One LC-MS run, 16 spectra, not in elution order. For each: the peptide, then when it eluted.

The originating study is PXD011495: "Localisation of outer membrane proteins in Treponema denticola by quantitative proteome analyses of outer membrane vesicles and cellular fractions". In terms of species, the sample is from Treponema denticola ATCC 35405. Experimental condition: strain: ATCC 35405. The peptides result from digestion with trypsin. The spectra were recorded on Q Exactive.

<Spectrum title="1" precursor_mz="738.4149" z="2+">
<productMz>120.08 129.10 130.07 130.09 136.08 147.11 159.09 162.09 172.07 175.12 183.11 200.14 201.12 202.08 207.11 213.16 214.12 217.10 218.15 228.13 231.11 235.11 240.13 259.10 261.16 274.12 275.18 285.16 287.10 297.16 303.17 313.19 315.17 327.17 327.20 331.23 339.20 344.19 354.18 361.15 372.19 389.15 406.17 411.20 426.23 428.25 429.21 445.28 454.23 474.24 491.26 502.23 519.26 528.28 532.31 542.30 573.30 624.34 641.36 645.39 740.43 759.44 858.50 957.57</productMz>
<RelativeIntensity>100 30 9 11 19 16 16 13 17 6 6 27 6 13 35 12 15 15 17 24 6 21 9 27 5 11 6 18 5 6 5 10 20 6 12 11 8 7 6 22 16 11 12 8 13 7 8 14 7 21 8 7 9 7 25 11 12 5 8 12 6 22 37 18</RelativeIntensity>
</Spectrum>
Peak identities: 120.08 imm. F | 129.10 y1-H2O | 130.09 y1-NH3 | 147.11 y1 | 172.07 internal GN | 200.14 y2-H2O | 201.12 y2-NH3 | 202.08 internal SN | 207.11 a2 | 213.16 internal LV | 214.12 internal VN | 217.10 b2-H2O | 218.15 y2 | 228.13 internal NL | 235.11 b2 | 259.10 internal SGN | 274.12 b3-H2O | 285.16 internal GNL | 297.16 internal NLS-H2O | 313.19 internal VVN | 315.17 internal NLS | 327.20 internal NLV | 331.23 y3 | 372.19 internal SGNL | 389.15 b4-NH3 | 406.17 b4 | 428.25 y4-NH3 | 429.21 internal NLSN | 445.28 y4 | 491.26 a5 | 502.23 b5-NH3 | 519.26 b5 | 532.31 y5 | 645.39 y6 | 759.44 y7 | 858.50 y8 | 957.57 y9
ID: FSGNLVVNLSNIAK
Chance of being right: 0.99
Eluted at 76.2 min

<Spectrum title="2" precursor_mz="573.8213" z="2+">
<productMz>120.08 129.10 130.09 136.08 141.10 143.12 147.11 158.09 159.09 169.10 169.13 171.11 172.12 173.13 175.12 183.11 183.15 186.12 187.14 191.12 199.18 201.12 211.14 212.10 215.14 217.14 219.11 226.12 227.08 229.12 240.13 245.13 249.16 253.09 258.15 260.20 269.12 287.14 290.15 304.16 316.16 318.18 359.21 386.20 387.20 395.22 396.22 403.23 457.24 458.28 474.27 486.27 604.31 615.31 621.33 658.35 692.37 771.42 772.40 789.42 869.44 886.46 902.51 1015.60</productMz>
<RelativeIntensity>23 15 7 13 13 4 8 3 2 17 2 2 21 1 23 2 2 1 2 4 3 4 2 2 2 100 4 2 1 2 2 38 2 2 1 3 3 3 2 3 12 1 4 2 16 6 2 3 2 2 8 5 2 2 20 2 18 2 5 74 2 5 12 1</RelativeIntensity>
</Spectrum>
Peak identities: 120.08 imm. F | 141.10 internal PA-CO | 143.12 internal AV-CO | 158.09 y1-NH3 | 169.10 internal PA | 171.11 internal AV | 175.12 y1 | 183.15 internal IP-CO | 191.12 internal AF-CO | 201.12 internal VE-CO | 211.14 internal IP | 217.14 a2 | 219.11 internal AF | 229.12 internal VE | 245.13 b2 | 287.14 y2-NH3 | 290.15 internal AFA | 304.16 y2 | 316.16 internal PAF | 318.18 internal FAV | 386.20 y3-NH3 | 387.20 internal PAFA | 395.22 y7++ | 403.23 y3 | 457.24 y4-NH3 | 474.27 y4 | 486.27 internal PAFAV | 604.31 y5-NH3 | 615.31 internal PAFAVE | 621.33 y5 | 692.37 y6 | 771.42 y7-H2O | 772.40 y7-NH3 | 789.42 y7 | 902.51 y8 | 1015.60 y9
ID: MIIPAFAVER
Chance of being right: 0.99
Eluted at 75.2 min

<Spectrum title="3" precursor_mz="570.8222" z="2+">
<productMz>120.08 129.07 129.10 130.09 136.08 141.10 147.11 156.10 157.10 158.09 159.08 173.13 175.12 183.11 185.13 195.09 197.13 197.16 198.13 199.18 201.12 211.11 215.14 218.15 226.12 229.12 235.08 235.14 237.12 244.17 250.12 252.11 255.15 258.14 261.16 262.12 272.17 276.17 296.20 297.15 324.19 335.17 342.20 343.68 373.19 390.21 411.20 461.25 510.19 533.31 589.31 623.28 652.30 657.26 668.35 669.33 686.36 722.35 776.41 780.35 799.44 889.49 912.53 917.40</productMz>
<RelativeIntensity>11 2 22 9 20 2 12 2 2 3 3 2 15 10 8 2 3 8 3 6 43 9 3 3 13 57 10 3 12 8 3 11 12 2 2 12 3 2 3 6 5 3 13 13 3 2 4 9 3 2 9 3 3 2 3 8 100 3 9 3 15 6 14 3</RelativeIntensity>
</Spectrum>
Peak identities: 158.09 y1-NH3 | 175.12 y1 | 201.12 a2 | 211.11 b2-H2O | 226.12 internal PQ | 229.12 b2 | 276.17 y2 | 297.15 internal PQA | 324.19 b3-H2O | 335.17 y6-NH3++ | 342.20 b3 | 343.68 y6++ | 373.19 y3-NH3 | 390.21 y3 | 411.20 internal PQAN | 461.25 y4 | 589.31 y5 | 668.35 y6-H2O | 669.33 y6-NH3 | 686.36 y6 | 799.44 y7 | 912.53 y8
ID: EVIIPQANTR
Chance of being right: 0.99
Eluted at 43.5 min

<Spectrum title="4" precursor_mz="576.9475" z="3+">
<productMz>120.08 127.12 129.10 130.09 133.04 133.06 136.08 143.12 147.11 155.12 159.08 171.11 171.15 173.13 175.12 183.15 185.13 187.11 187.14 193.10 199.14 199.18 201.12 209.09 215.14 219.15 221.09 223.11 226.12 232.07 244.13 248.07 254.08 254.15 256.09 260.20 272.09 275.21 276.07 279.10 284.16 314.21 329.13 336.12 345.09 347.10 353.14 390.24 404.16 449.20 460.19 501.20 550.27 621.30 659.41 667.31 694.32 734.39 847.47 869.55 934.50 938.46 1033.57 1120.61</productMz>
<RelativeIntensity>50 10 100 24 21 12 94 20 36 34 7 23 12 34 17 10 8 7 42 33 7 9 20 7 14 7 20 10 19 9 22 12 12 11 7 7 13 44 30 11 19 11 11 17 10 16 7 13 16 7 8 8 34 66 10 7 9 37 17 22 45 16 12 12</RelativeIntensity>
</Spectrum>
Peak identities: 129.10 y1-H2O | 130.09 y1-NH3 | 133.04 imm. C(cam) | 136.08 imm. Y | 143.12 a2 | 147.11 y1 | 171.11 b2 | 187.11 y3-NH3++ | 275.21 y2 | 314.21 internal SLI | 336.12 internal GYD | 347.10 internal AC(cam)D | 390.24 y3 | 404.16 internal C(cam)DK | 449.20 b4 | 460.19 internal IAC(cam)D | 550.27 y4 | 621.30 y5 | 734.39 y6 | 847.47 y7 | 934.50 y8 | 1033.57 y9 | 1120.61 y10
ID: IGYDC(cam)SVSLIAC(cam)DKK
Chance of being right: 0.99
Eluted at 54.2 min

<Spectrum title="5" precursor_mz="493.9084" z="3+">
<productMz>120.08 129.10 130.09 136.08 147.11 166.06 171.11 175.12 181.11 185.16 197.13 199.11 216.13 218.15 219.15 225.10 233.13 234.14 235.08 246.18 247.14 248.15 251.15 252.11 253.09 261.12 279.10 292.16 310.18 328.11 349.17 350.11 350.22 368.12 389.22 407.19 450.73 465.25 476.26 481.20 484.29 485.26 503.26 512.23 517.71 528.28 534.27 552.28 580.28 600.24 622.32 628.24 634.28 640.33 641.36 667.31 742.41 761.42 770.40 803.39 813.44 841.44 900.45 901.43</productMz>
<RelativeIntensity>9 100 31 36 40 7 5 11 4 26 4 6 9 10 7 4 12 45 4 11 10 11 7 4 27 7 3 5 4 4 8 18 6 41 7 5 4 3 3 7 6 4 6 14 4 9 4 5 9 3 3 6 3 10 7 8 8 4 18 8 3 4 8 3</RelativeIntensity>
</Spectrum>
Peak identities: 129.10 y1-H2O | 130.09 y1-NH3 | 136.08 imm. Y | 147.11 y1 | 185.16 a2 | 216.13 y2-H2O | 233.13 b4++ | 234.14 y2 | 328.11 internal DDP | 349.17 y3 | 350.22 b3 | 368.12 internal HDD | 389.22 internal PYK | 407.19 internal KYD | 450.73 y7++ | 465.25 b4 | 481.20 internal IHDD | 512.23 y4 | 552.28 a5 | 580.28 b5 | 622.32 y5-H2O | 634.28 y10++ | 640.33 y5 | 667.31 b11++ | 803.39 y6 | 900.45 y7
ID: VIHDDPYKYDSK
Chance of being right: 0.99
Eluted at 27.8 min

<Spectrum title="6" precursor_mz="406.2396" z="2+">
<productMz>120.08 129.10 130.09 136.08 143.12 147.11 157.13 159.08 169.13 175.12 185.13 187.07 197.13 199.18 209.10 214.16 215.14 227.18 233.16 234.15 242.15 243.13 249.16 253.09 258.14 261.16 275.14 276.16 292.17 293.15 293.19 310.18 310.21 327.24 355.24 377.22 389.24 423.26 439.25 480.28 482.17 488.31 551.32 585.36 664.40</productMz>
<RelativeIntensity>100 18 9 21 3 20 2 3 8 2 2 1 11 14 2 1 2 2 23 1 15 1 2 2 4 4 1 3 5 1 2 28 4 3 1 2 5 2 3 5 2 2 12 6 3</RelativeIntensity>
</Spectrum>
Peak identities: 120.08 imm. F | 129.10 y1-H2O | 130.09 y1-NH3 | 136.08 imm. Y | 147.11 y1 | 157.13 internal LA-CO | 185.13 internal LA | 233.16 a2 | 242.15 internal LAG | 261.16 b2 | 292.17 y2-H2O | 293.15 y2-NH3 | 310.18 y2 | 355.24 internal LAGI | 423.26 y3 | 480.28 y4 | 551.32 y5 | 664.40 y6
ID: FLAGIYK
Chance of being right: 0.99
Eluted at 53.8 min

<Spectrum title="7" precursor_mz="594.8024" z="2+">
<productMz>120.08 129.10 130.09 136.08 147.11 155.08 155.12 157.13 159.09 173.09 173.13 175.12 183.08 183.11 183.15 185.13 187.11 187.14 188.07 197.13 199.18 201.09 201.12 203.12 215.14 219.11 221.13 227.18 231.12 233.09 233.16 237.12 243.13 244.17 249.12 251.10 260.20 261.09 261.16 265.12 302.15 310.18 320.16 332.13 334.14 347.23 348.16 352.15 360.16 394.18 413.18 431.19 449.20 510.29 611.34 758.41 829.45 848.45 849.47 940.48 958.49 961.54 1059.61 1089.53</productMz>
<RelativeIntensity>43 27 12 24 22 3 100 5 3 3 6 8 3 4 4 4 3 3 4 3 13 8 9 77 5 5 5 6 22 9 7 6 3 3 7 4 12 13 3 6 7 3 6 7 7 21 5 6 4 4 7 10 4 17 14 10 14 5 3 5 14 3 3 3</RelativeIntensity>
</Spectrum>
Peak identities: 120.08 imm. F | 129.10 y1-H2O | 130.09 y1-NH3 | 136.08 imm. Y | 147.11 y1 | 173.09 internal EA-CO | 173.13 internal SL-CO | 183.08 internal EA-H2O | 183.11 internal SL-H2O | 201.09 internal EA | 201.12 internal SL | 203.12 a2 | 219.11 internal AF | 221.13 internal FT-CO | 231.12 b2 | 233.09 internal ME-CO | 237.12 internal TY-CO | 249.12 internal FT | 251.10 internal YS | 260.20 y2 | 261.09 internal ME | 265.12 internal TY | 302.15 internal AFT-H2O | 320.16 internal AFT | 332.13 internal MEA | 334.14 internal TYS-H2O | 347.23 y3 | 348.16 internal EAF | 352.15 internal TYS | 360.16 b3 | 431.19 b4 | 449.20 internal EAFT | 510.29 y4 | 611.34 y5 | 758.41 y6 | 829.45 y7 | 940.48 y8-H2O | 958.49 y8 | 1089.53 y9
ID: VMEAFTYSLK
Chance of being right: 0.99
Eluted at 64.0 min

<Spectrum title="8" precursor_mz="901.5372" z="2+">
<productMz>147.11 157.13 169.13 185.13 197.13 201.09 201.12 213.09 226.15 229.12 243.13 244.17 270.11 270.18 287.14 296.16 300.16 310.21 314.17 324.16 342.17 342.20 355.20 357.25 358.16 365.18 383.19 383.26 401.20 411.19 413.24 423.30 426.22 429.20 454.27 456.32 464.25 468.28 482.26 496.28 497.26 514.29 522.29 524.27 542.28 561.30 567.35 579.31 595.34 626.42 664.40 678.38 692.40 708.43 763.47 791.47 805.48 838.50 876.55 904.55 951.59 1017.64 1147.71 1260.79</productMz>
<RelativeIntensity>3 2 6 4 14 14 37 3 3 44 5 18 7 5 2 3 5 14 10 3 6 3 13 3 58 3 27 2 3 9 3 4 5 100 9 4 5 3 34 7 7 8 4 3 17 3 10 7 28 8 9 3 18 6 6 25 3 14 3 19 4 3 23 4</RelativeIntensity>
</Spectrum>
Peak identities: 147.11 y1 | 157.13 internal AI-CO | 169.13 internal PV-CO | 185.13 internal AI | 197.13 internal PV | 201.09 internal EA | 201.12 a2 | 213.09 internal PD | 226.15 y2-H2O | 229.12 b2 | 243.13 internal LE | 244.17 y2 | 270.11 internal PDG | 270.18 internal GIV | 296.16 internal LEA-H2O | 310.21 internal IPV | 314.17 internal LEA | 357.25 y3 | 358.16 b3 | 383.19 internal LPDG | 383.26 internal GIVI | 401.20 a4 | 411.19 b4-H2O | 423.30 internal IIPV | 429.20 b4 | 456.32 y4 | 482.26 internal PDGIV | 514.29 a5 | 522.29 internal PVLPD | 524.27 b5-H2O | 542.28 b5 | 579.31 internal PVLPDG | 595.34 internal PDGIVI | 626.42 y6 | 838.50 y8 | 951.59 y9 | 1147.71 y11 | 1260.79 y12
ID: DLEAIIPVLPDGIVIPK
Chance of being right: 0.99
Eluted at 82.1 min

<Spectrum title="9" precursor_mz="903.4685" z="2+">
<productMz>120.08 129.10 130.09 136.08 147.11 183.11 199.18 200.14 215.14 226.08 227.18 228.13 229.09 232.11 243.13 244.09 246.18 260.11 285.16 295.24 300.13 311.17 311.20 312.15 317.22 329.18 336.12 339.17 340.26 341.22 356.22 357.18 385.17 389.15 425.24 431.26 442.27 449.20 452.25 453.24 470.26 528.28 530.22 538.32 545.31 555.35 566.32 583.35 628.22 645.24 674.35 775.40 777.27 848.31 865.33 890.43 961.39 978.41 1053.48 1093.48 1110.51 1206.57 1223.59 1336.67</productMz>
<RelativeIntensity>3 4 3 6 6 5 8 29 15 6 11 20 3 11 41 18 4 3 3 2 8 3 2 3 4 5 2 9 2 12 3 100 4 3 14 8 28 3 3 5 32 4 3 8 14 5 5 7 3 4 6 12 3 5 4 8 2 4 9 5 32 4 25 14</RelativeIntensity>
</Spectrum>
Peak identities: 129.10 y1-H2O | 130.09 y1-NH3 | 136.08 imm. Y | 147.11 y1 | 199.18 internal II-CO | 200.14 internal NI-CO | 215.14 a2 | 226.08 internal EN-H2O | 227.18 internal II | 228.13 internal NI | 229.09 internal NN | 243.13 b2 | 244.09 internal EN | 246.18 y2 | 285.16 internal NAV | 300.13 internal NNA | 317.22 y3 | 329.18 a3 | 336.12 internal GYD | 339.17 b3-H2O | 340.26 internal IIL | 341.22 internal NII | 357.18 b3 | 431.26 y4 | 442.27 a4 | 449.20 internal LGYD | 452.25 b4-H2O | 453.24 b4-NH3 | 470.26 b4 | 528.28 y5-NH3 | 545.31 y5 | 555.35 a5 | 566.32 b5-NH3 | 583.35 b5 | 674.35 y6 | 775.40 y7 | 890.43 y8 | 1053.48 y9 | 1093.48 y10-NH3 | 1110.51 y10 | 1206.57 y11-NH3 | 1223.59 y11 | 1336.67 y12
ID: IENIILGYDTENNAVK
Chance of being right: 0.99
Eluted at 68.3 min

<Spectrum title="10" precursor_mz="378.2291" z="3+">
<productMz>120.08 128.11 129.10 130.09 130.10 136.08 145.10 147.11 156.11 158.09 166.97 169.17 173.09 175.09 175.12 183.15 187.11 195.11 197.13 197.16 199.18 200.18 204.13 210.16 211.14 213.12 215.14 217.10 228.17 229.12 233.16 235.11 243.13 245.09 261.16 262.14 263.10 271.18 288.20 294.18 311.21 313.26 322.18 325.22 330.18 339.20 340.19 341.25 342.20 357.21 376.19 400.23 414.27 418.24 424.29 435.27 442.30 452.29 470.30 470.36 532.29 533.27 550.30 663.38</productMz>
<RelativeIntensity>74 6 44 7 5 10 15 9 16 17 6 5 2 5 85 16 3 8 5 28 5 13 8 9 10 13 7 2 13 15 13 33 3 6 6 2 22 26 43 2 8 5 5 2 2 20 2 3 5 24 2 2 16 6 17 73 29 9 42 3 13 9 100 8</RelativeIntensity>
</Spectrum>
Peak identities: 120.08 imm. F | 158.09 y1-NH3 | 175.12 y1 | 200.18 a2 | 210.16 b2-H2O | 211.14 b2-NH3 | 215.14 internal EI-CO | 228.17 b2 | 229.12 internal VE | 233.16 internal FL-CO | 235.11 internal DF-CO | 243.13 internal EI | 261.16 internal FL | 263.10 internal DF | 271.18 y2-NH3 | 288.20 y2 | 339.20 b3-H2O | 340.19 b3-NH3 | 342.20 internal VEI | 357.21 b3 | 376.19 internal IDF | 418.24 y3-NH3 | 435.27 y3 | 442.30 a4 | 452.29 b4-H2O | 470.30 b4 | 532.29 y4-H2O | 533.27 y4-NH3 | 550.30 y4 | 663.38 y5
ID: KVEIIDFLR
Chance of being right: 0.99
Eluted at 72.2 min

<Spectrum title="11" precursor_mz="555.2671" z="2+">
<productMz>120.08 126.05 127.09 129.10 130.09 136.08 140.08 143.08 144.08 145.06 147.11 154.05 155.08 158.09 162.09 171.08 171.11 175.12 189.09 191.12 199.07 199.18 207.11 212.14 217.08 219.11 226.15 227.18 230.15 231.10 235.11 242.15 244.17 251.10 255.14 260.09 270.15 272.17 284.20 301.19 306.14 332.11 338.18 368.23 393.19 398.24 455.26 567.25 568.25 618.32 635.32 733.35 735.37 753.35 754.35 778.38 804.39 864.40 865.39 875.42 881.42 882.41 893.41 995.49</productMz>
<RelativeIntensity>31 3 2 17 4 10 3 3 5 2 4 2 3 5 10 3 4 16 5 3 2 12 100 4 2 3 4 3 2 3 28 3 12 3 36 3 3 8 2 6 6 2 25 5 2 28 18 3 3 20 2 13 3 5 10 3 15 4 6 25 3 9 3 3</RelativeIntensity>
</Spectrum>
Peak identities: 120.08 imm. F | 127.09 internal GP-CO | 129.10 y1-H2O | 130.09 y1-NH3 | 136.08 imm. Y | 143.08 internal AA | 147.11 y1 | 155.08 internal GP | 191.12 internal FA-CO | 207.11 a2 | 219.11 internal FA | 226.15 y2-H2O | 235.11 b2 | 244.17 y2 | 301.19 y3 | 306.14 b3 | 398.24 y4 | 455.26 y5 | 618.32 y6 | 733.35 y7 | 804.39 y8 | 875.42 y9
ID: SFAADYGPGPK
Chance of being right: 0.99
Eluted at 40.4 min

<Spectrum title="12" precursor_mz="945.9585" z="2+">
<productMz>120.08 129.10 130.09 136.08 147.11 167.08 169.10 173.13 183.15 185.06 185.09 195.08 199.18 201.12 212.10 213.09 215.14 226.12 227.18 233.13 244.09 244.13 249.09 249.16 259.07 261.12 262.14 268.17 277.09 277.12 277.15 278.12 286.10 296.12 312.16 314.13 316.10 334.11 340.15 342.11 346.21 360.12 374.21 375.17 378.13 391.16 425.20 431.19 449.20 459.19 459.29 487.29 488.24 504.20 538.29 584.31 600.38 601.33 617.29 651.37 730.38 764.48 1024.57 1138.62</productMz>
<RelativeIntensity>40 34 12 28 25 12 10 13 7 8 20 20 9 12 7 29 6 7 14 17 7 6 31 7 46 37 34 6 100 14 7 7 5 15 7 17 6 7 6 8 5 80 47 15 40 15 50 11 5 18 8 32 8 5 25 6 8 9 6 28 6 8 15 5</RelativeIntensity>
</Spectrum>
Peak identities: 120.08 imm. F | 129.10 y1-H2O | 130.09 y1-NH3 | 136.08 imm. Y | 147.11 y1 | 173.13 internal TV-CO | 199.18 internal IL-CO | 201.12 internal TV | 212.10 internal NP | 213.09 b2-CH4SO | 227.18 internal IL | 233.13 internal PY-CO | 244.09 internal EN | 244.13 y2-H2O | 249.09 a2 | 249.16 internal YI-CO | 259.07 b2-H2O | 261.12 internal PY | 262.14 y2 | 277.09 b2 | 277.12 internal FE | 277.15 internal YI | 314.13 b3-CH4SO | 360.12 b3-H2O | 374.21 internal PYI | 375.17 internal NPY | 378.13 b3 | 391.16 internal FEN | 425.20 y3 | 459.19 b4-H2O | 487.29 internal PYIL | 538.29 y4 | 600.38 internal PYILI | 651.37 y5 | 1024.57 y8 | 1138.62 y9
ID: M(ox)ETVFENPYILIYDK
Chance of being right: 0.90
Eluted at 77.8 min

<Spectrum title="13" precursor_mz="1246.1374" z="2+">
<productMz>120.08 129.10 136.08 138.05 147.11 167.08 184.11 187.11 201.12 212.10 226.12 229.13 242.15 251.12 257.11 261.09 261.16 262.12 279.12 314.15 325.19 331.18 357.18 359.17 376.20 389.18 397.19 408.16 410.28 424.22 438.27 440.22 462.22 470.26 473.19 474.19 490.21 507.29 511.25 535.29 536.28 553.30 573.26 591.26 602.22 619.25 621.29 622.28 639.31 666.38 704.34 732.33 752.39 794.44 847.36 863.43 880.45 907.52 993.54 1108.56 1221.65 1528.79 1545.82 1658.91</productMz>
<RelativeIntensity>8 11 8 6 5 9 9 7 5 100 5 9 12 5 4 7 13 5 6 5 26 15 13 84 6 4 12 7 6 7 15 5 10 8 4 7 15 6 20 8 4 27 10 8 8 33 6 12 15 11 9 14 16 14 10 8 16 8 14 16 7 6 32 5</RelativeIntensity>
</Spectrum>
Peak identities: 120.08 imm. F | 129.10 y1-H2O | 136.08 imm. Y | 147.11 y1 | 187.11 a2 | 261.16 y2 | 325.19 internal LPN | 357.18 internal DIQ | 359.17 internal PNF | 408.16 internal FME | 424.22 y3 | 438.27 internal LPNL | 470.26 internal IDIQ | 490.21 internal PNFM | 511.25 y4 | 553.30 internal PNLID | 573.26 b5 | 619.25 internal PNFME | 621.29 y5-H2O | 622.28 y5-NH3 | 639.31 y5 | 666.38 internal PNLIDI | 732.33 internal PNFMEL | 752.39 y6 | 863.43 y7-NH3 | 880.45 y7 | 993.54 y8 | 1108.56 y9 | 1221.65 y10 | 1528.79 y13-NH3 | 1545.82 y13 | 1658.91 y14
ID: DVPNFMELPNLIDIQIQSYNK
Chance of being right: 0.90
Eluted at 82.7 min

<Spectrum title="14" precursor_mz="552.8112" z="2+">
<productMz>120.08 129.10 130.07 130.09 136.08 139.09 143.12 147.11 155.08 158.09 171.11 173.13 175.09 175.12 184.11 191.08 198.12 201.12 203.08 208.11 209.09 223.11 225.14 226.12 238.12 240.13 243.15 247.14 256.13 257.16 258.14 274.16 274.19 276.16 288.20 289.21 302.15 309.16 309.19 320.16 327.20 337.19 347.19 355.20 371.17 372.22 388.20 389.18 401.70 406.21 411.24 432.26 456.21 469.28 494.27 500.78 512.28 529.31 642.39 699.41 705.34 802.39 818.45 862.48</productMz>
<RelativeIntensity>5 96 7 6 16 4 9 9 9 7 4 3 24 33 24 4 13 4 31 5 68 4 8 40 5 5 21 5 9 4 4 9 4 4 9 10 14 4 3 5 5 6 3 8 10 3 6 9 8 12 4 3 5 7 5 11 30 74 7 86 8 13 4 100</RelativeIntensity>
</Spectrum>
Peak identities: 136.08 imm. Y | 143.12 internal GI-CO | 155.08 internal PG | 158.09 y1-NH3 | 171.11 internal GI | 173.13 internal TV-CO | 175.12 y1 | 201.12 internal TV | 225.14 b2-H2O | 226.12 b2-NH3 | 238.12 internal PGT-H2O | 240.13 internal GTV-H2O | 243.15 b2 | 256.13 internal PGT | 257.16 y2-NH3 | 258.14 internal GTV | 274.19 y2 | 337.19 b6++ | 355.20 internal PGTV | 388.20 b3-H2O | 389.18 b3-NH3 | 406.21 b3 | 432.26 y4 | 512.28 y5-NH3 | 529.31 y5 | 642.39 y6 | 699.41 y7 | 862.48 y8
ID: NKYGIPGTVR
Chance of being right: 0.99
Probable second peptide in the scan: MAVPGATEAEK (2+, m/z 552.27): 147.11 y1 | 203.08 b2 | 302.15 b3 | 347.19 y3 | 705.34 y7 | 802.39 y8
Eluted at 35.6 min

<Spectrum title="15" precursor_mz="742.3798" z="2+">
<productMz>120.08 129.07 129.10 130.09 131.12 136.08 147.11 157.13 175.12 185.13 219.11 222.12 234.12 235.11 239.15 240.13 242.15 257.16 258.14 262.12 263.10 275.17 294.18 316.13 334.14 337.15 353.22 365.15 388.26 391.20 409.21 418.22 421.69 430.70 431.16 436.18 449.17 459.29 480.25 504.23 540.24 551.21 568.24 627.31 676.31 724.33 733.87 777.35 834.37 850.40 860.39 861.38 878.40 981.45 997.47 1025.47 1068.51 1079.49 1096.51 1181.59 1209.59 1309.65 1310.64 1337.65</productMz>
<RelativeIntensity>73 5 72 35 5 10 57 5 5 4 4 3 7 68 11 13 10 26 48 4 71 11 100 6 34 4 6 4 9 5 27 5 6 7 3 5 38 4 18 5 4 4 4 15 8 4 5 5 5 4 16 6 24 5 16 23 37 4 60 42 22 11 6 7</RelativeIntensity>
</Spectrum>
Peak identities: 120.08 imm. F | 129.10 y1-H2O | 130.09 y1-NH3 | 147.11 y1 | 234.12 a2 | 257.16 y2-H2O | 258.14 y2-NH3 | 262.12 b2 | 275.17 y2 | 388.26 y3 | 418.22 b3 | 430.70 b7-H2O++ | 459.29 y4 | 504.23 b8-H2O++ | 540.24 b9-NH3++ | 676.31 b5 | 733.87 precursor-NH3++ | 777.35 b6 | 850.40 a7 | 860.39 b7-H2O | 861.38 b7-NH3 | 878.40 b7 | 997.47 a8 | 1025.47 b8 | 1068.51 a9 | 1079.49 b9-NH3 | 1096.51 b9 | 1181.59 a10 | 1209.59 b10 | 1309.65 a11 | 1337.65 b11
ID: NFREETTFALQK
Chance of being right: 0.99
Eluted at 48.3 min

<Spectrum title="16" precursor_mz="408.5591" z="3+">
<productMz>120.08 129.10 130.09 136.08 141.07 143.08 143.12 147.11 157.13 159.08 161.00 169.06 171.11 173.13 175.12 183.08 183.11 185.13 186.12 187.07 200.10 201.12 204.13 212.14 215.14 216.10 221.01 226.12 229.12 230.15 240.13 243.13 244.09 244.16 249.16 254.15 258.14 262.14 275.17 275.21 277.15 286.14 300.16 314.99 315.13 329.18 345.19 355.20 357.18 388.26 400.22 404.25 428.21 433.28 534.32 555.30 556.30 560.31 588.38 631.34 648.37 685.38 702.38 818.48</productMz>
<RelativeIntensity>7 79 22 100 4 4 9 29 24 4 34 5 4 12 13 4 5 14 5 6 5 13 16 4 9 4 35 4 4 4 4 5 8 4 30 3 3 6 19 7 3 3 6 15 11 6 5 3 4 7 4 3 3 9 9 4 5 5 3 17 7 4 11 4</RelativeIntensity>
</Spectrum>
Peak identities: 129.10 y1-H2O | 130.09 y1-NH3 | 136.08 imm. Y | 147.11 y1 | 249.16 a2 | 275.21 y2 | 277.15 b2 | 300.16 internal IEG | 329.18 internal LNT | 433.28 y4 | 534.32 y5 | 631.34 y6-NH3 | 648.37 y6 | 818.48 y8
ID: YIEGLNTGTKK
Chance of being right: 0.99
Probable second peptide in the scan: IAAGDIAGK (2+, m/z 408.23): 185.13 b2 | 204.13 y2 | 275.17 y3 | 388.26 y4 | 560.31 y6 | 702.38 y8
Eluted at 30.0 min